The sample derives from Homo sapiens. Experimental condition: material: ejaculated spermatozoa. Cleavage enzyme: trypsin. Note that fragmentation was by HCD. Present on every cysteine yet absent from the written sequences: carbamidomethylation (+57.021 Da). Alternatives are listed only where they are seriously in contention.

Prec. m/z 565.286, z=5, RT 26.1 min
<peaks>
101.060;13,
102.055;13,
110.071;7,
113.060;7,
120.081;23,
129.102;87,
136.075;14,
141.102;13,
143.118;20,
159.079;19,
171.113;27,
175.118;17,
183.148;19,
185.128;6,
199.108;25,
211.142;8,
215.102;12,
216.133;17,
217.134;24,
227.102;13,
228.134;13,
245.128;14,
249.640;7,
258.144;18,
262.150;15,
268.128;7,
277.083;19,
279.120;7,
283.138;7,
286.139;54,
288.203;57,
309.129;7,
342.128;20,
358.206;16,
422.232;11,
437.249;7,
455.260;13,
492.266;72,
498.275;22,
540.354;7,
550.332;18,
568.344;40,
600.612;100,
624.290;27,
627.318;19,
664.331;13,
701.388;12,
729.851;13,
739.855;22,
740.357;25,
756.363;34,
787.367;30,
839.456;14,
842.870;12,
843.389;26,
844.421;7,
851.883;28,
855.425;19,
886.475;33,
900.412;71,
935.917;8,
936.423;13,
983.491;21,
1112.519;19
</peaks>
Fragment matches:
- y1, 175.12
- y2, 262.15
- y4, 498.28
- y4^2+, 249.64
- y5, 627.32
- y6, 756.36
- y7, 855.43
- y8, 983.49
- y9, 1112.52
- y11^2+, 664.33
- y12^2+, 729.85
- y13^2+, 787.37
- y14^2+, 851.88
- y15^2+, 900.41
- y15^3+, 600.61
- y16^2+, 935.92
- y16^3+, 624.29
- b4, 358.21
- b5, 455.26
- b5^2+, 228.13
- b6, 568.34
- b9, 839.46
- y2-NH3, 245.13
- y14-H2O^2+, 842.87
- b3-H2O^2+, 120.08
- b5-H2O, 437.25
- b6-H2O, 550.33
- b15-NH3^2+, 739.86
- internal GL-CO, 143.12
- internal GL, 171.11
- internal PI-CO, 183.15
- internal LA, 185.13
- internal TP, 199.11
- internal PI, 211.14
- internal VD, 215.10
- internal SK, 216.13
- internal PE, 227.10
- internal KE, 258.14
- internal DGL, 286.14
- internal PED, 342.13
- Imm-E, 102.06
- Imm-H, 110.07
- b15-NH3^2+ isotope, 740.36
- y16^2+ isotope, 936.42
Putative peptide: AKGTPIVDGLAPEDMSKEQVEEHVSR - 0.99
Mods: none; Molecular formula: C119H196N34O43S; Theoretical neutral mass: 2821.3916 Da; Intensity explained: 68%; Measured neutral mass: 2821.394 Da; Residues whose order the peaks leave open: A1-T4, V7-G9, S16-K17, H23-V24